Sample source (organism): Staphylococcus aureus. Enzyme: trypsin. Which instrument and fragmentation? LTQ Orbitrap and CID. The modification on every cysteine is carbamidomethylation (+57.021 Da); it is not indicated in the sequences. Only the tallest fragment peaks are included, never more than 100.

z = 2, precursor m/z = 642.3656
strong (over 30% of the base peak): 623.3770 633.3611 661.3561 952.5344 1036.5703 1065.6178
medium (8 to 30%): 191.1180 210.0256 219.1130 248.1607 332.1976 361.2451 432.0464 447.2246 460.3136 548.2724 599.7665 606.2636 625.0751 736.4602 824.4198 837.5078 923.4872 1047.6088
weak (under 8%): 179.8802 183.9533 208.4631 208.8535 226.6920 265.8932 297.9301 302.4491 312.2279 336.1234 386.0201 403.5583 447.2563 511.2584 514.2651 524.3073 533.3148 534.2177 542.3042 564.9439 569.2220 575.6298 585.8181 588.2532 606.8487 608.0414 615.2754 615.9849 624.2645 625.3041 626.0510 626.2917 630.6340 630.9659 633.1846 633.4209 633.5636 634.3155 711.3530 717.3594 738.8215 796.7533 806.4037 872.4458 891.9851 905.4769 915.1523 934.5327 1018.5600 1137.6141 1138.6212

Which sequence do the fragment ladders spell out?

The precursor ion (m/z 642.3656, charge 2+) has a neutral mass of 1282.717 Da.

The y-ion series, read from the C-terminus, with a start of 19.018 (water plus a proton):
y2 248.1607: +229.1429 = a gap, perhaps K + T
y3 361.2451: +113.0844 = L/I
y4 460.3136: +99.0685 = V
y5 623.3770: +163.0634 = Y
y6 736.4602: +113.0832 = L/I
y7 837.5078: +101.0476 = T
y8 952.5344: +115.0266 = D
y9 1065.6178: +113.0834 = L/I
Whole peptide (MH+) minus the last y ion: 218.11 = a gap, perhaps A + F

Beginning at a proton (1.007), read the b ions from the N-terminus:
b2 219.1130: +218.1057 = a gap, perhaps A + F
b3 332.1976: +113.0846 = L/I
b4 447.2246: +115.0270 = D
b5 548.2724: +101.0478 = T
b6 661.3561: +113.0837 = L/I
b7 824.4198: +163.0637 = Y
b8 923.4872: +99.0674 = V
b9 1036.5703: +113.0831 = L/I
b10 1137.6141: +101.0438 = T
(MH+ - H2O) less the final b ion: 128.10 = K

Partial sequence: <gap 218.1057>LDTLYVLTK. Read L as L or I.

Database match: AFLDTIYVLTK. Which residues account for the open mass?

218.1057: AF, 218.106 by calculation
The whole peptide comes to 1282.717 Da, against 1282.717 measured.

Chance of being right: 99%
Peak annotations: a2 191.12, b2 219.11, y2 248.16, b3 332.20, y3 361.25, b4 447.22, y4 460.31, y9-H2O++ 524.31, y9++ 533.31, b5 548.27, y10++ 606.85, y5 623.38, parent-H2O++ 633.36, b6 661.36, y6 736.46, b7-H2O 806.40, b7 824.42, y7 837.51, b8-H2O 905.48, b8 923.49, y8-H2O 934.53, y8 952.53, b9-H2O 1018.56, b9 1036.57, y9-H2O 1047.61, y9 1065.62, b10 1137.61, b10 isotope 1138.62